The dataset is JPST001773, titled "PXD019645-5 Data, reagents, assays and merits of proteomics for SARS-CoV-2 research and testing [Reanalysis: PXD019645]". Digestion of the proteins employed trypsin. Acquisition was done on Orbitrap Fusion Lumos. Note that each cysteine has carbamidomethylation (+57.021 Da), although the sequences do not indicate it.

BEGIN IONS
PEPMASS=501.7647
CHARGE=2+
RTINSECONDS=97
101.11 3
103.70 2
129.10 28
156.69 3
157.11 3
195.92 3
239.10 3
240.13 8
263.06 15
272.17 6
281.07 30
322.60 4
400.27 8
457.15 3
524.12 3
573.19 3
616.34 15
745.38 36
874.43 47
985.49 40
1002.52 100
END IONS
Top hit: KEESEKPR
Match probability: 99%
PTMs: none
Calculated mass: 1001.5142 Da
Precursor mass error: +0.7 ppm
Intensity explained: 62%
Bonds covered: 5 of 7
Fragment matches:
272.17  y2+
400.27  y3+
616.34  y5+
745.38  y6+
874.43  y7+
157.11  y1-H2O+
240.13  b2-H2O+
101.11  a1+
1002.52  precursor+